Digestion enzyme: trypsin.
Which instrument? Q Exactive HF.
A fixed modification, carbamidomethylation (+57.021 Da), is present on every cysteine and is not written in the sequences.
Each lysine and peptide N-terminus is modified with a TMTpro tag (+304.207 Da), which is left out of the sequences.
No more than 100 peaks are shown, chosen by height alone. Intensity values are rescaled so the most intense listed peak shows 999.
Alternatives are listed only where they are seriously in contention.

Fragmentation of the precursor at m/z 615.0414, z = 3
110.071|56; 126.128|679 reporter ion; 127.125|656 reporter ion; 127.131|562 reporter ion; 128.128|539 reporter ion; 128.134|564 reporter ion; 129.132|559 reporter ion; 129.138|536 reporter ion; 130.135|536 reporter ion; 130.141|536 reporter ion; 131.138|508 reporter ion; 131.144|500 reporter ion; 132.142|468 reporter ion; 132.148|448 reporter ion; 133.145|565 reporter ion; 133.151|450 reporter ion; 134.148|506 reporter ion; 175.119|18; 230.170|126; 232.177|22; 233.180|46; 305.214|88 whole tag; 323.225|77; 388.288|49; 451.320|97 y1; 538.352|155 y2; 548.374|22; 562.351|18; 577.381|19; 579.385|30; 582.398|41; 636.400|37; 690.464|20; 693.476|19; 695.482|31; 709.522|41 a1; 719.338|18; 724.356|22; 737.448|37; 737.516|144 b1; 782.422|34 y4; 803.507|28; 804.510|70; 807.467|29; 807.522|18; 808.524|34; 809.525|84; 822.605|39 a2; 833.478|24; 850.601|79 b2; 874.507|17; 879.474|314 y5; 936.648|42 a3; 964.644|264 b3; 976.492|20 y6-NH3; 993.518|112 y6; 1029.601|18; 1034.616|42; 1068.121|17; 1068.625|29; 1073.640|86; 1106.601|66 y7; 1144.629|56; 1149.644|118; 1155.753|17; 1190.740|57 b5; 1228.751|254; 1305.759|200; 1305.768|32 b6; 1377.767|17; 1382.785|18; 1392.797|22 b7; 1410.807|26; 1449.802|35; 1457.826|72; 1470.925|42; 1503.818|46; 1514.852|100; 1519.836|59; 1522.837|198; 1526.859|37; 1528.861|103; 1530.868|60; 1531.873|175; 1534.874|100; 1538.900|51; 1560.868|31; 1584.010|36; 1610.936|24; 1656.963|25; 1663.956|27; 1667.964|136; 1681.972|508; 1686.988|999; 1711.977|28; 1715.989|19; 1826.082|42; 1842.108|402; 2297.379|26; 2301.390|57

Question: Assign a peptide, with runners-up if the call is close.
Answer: KINPEN[Deamidated]SK
Reliability: 99%

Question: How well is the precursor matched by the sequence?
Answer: The error is -0.5 ppm, given a calculated m/z of 615.0417.

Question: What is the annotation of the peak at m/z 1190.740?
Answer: You are looking at b5 at m/z 1190.740, which corresponds to the first 5 residues (KINPE), charge 1+.

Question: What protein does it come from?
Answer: Nuclear migration protein nudC (Nudc, Q63525), residues 269 to 276.

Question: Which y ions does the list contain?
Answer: y1, y2, y4, y5, y6 and y7.